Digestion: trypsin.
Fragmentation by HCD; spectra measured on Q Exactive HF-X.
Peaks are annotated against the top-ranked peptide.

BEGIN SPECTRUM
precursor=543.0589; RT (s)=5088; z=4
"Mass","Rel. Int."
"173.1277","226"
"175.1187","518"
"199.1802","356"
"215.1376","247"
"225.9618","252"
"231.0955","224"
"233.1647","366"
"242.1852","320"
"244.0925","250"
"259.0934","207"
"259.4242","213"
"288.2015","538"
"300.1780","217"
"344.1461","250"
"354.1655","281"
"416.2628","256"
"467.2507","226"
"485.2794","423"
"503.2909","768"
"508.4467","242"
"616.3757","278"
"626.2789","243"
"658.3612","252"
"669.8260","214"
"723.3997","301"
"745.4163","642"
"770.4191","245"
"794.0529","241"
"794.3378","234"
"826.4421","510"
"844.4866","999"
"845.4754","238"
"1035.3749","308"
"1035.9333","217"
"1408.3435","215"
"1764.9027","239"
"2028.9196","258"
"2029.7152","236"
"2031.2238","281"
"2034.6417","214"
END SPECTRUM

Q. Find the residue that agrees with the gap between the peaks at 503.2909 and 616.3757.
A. The gap comes to 113.0848. The residue that fits is leucine or isoleucine (L/I), residue mass 113.0841.

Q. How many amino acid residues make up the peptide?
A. 18 residues in total.

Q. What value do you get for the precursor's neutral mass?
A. From (m/z − 1.00728) × 4 we get 2168.206 Da.

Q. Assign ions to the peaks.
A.
m/z 175.1187: y1+ +R
m/z 288.2015: y2+ +L
m/z 416.2628: y3+ +Q
m/z 503.2909: y4+ +S
m/z 616.3757: y5+ +L
m/z 745.4163: y6+ +E
m/z 844.4866: y7+ +V
m/z 658.3612: y11++
m/z 259.0934: b2+ +EE
m/z 485.2794: y4-H2O+
m/z 300.1780: y5-NH3++
m/z 770.4191: y13-NH3++
m/z 354.1655: b3-H2O+
m/z 467.2507: b4-H2O+
m/z 723.3997: b6-H2O+
m/z 231.0955: a2+
m/z 242.1852: int LK
m/z 344.1461: int LDD

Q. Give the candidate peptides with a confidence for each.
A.
#1 EELLKQLDDLKVELSQLR | 0.99